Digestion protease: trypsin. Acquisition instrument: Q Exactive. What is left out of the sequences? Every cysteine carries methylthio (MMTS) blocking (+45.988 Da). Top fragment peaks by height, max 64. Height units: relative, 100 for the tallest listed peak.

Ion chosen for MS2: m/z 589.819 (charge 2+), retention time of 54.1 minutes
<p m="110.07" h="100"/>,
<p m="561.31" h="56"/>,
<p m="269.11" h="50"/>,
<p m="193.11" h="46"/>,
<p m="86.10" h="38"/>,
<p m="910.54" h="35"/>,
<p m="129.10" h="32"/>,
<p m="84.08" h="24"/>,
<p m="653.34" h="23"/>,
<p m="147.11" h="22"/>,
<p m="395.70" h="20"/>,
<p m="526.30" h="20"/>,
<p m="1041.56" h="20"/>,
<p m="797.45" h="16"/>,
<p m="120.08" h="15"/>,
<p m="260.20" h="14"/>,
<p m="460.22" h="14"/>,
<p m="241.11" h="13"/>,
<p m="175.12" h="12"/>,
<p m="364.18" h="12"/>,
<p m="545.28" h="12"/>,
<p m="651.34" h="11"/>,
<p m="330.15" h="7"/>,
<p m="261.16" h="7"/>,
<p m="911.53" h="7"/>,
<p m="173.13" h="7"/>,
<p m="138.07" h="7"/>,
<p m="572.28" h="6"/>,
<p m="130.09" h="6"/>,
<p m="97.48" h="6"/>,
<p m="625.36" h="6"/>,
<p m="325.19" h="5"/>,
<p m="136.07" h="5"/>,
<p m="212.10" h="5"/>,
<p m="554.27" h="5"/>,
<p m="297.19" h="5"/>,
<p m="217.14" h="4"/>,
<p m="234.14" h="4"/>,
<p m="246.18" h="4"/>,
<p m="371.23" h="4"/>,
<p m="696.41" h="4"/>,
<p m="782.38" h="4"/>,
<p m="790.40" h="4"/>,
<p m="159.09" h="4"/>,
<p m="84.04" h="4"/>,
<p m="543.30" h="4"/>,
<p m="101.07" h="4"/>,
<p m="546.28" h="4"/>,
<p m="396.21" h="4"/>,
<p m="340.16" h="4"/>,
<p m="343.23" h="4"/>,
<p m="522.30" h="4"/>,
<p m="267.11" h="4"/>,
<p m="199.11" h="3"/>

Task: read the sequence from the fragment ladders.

The precursor has m/z 589.819 and charge 2+, which gives a neutral mass of 1177.623 Da.

We read the y series from the C-terminus, starting from water plus a proton (19.018):
y1 147.11: +128.09 = K
y2 260.20: +113.09 = L/I
y4 526.30: +266.10 = a gap that may be E + H (this step gives no order)
y5 625.36: +99.06 = V
y6 696.41: +71.05 = A
y7 797.45: +101.04 = T
y8 910.54: +113.09 = L/I
y9 1041.56: +131.02 = M
From the final y ion to the whole peptide (MH+): 137.07 = H

The b series is read from the N-terminus and starts from a proton (1.007):
b2 269.11: +268.10 = a gap that may be H + M (this step gives no order)
b ion 554.27: +285.16 = a gap that may be E + R, or V + W (this step gives no order)
b ion 653.34: +99.07 = V
b ion 790.40: +137.06 = H
Spacing between the final b ion and MH+ minus water: 370.22 = a stretch of undetermined residues

b 790.40 plus y 260.20 differs from the neutral mass plus two protons by 129.04 = E

Spectrum assigned to HMLTAVHELK (calc. 1177.628 Da). The steps do not tell L from I, so the letters chosen there are not shown by the ladders.

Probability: 99%
Annotation: 110.07: imm H; 269.11: b2; 86.10: imm L/I; 910.54: y8; 129.10: y1-H2O; 84.08: imm K-NH3; 653.34: b6; 147.11: y1; 395.70: b7++; 526.30: y4; 1041.56: y9; 797.45: y7; 260.20: y2; 460.22: b8++; 241.11: a2; 364.18: b3-H2O; 130.09: y1-NH3; 625.36: y5; 554.27: b5; 371.23: y3-H2O; 696.41: y6; 790.40: b7; 84.04: imm E-H2O; 267.11: int(HE)